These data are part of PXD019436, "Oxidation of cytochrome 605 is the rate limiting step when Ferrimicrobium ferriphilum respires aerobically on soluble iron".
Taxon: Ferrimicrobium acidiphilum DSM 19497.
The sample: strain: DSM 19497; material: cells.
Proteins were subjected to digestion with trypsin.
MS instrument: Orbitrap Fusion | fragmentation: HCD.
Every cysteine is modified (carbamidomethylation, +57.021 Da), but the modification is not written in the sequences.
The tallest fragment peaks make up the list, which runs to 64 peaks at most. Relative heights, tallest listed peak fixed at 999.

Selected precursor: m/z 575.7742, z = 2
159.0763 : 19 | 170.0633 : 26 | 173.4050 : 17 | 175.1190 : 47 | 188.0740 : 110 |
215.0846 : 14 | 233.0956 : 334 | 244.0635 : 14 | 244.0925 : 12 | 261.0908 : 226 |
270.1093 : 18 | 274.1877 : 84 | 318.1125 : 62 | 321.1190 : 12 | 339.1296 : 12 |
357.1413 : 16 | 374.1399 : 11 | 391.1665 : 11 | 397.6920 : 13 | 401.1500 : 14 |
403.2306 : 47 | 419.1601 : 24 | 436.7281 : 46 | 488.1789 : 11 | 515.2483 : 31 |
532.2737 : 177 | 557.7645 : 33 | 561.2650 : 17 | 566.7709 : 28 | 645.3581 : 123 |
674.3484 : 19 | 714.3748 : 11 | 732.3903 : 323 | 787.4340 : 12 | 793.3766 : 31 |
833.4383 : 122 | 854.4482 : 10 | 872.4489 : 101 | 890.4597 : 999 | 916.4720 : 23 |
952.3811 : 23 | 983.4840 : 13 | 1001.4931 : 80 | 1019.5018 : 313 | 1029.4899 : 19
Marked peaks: 175.1190 -> y1 +R, 274.1877 -> y2 +V, 403.2306 -> y3 +E, 532.2737 -> y4 +E, 645.3581 -> y5 +I, 732.3903 -> y6 +S, 833.4383 -> y7 +T, 890.4597 -> y8 +G, 1019.5018 -> y9 +E, 261.0908 -> b2 +ME, 318.1125 -> b3 +G, 419.1601 -> b4 +T, 515.2483 -> y4-NH3, 714.3748 -> y6-H2O, 872.4489 -> y8-H2O, 436.7281 -> y8-H2O++, 1001.4931 -> y9-H2O, 401.1500 -> b4-H2O, 488.1789 -> b5-H2O, 233.0956 -> a2, 391.1665 -> a4, 566.7709 -> prec-H2O++, 159.0763 -> int. GT
Proposed peptide: MEGTSIEEVR (prob. 0.99)
Theoretical neutral mass: 1149.5336 Da; Precursor mass error: +0.2 ppm; Bond coverage: 9 of 9; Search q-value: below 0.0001; Precursor neutral mass: 1149.534 Da; Stretches of unproven order: none